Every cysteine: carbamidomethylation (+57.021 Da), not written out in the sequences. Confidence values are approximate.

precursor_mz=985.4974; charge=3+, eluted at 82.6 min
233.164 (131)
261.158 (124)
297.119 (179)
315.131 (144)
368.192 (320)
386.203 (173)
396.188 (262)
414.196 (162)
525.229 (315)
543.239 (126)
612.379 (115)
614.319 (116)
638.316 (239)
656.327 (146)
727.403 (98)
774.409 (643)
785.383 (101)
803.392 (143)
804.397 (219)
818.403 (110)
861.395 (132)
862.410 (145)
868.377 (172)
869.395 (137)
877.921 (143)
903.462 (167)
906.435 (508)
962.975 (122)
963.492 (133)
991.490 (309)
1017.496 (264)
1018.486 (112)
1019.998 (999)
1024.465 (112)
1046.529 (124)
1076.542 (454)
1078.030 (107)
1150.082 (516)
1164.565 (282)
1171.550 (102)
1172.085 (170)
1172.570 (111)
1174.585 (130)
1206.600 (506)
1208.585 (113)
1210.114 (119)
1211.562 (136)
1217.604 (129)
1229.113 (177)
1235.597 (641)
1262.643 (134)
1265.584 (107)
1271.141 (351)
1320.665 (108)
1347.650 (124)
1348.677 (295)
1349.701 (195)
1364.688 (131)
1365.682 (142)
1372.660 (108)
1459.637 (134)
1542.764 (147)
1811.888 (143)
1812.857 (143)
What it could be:
1) EAGGVELFIGGIGPDGHIAFNEPGSSLASR, probability 0.99
Modified residues: none | Chemical formula: C130H200N36O43 | Calculated monoisotopic mass: 2953.4570 Da | Mass error: +4.5 ppm | Intensity explained: 67% | Cleavages seen: 17 of 29 | Organism: Nasonia vitripennis | Measured neutral mass: 2953.470 Da | Order not shown by the fragments: E1-G4, P14-D15, G16-H17, P23-R30
Assigned peaks:
233.164 int(LF-CO)
261.158 int(LF)
297.119 b4-H2O+
315.131 b4+
386.203 a5+
396.188 b5-H2O+
414.196 b5+
525.229 b6-H2O+
543.239 b6+
638.316 b7-H2O+
656.327 b7+
774.409 y8+
785.383 b8-H2O+
803.392 b8+
877.921 y17++
903.462 y9+
906.435 y18++
962.975 y19++
991.490 y20++
1017.496 y10+
1019.998 y21++
1076.542 y22++
1150.082 y23++
1164.565 y11+
1206.600 y24++
1217.604 y12-H2O+
1235.597 y12+
1271.141 y25++
1320.665 y26++
1348.677 y13+
1542.764 y15+
1811.888 y18+

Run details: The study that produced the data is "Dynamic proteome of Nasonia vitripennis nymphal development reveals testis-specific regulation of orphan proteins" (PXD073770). organism=Nasonia vitripennis. The sample was digested using trypsin. Recorded on Q Exactive HF.